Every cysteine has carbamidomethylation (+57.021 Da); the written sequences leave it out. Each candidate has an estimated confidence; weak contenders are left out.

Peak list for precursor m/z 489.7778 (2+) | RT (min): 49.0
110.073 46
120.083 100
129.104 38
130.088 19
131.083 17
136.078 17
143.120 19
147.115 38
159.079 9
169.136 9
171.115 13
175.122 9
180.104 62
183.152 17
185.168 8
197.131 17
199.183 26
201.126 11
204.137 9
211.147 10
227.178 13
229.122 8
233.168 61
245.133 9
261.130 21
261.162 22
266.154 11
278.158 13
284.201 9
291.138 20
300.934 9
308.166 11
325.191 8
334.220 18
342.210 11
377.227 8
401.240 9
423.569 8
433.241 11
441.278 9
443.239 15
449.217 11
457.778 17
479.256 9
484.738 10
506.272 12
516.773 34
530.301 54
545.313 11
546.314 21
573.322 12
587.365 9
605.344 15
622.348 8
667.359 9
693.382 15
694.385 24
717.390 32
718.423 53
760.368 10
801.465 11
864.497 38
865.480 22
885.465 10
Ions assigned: {"147.115": "y1", "278.158": "y2", "377.227": "y3", "506.272": "y4", "605.344": "y5", "718.423": "y6", "261.130": "b2", "129.104": "y1-H2O", "130.088": "y1-NH3", "801.465": "y7-CH4SO", "197.131": "b2-CH4SO", "457.778": "precursor-CH4SO²⁺"}
Best match: LM[Oxidation]LVEVMK
Est. probability: 90%
Elemental formula: C43H79N9O12S2
Calculated monoisotopic mass: 977.5290 Da
Precursor error: +12.3 ppm
Bonds covered: 6 of 7
Measured neutral mass: 977.541 Da

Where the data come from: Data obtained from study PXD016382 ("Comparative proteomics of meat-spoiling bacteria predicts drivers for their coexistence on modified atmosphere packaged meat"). Conditions of this sample: material: bacterial cells; medium: meat simulation medium; time: exponential growth phase. Digestion was done with trypsin. Instrument and fragmentation method: Q Exactive HF-X, HCD.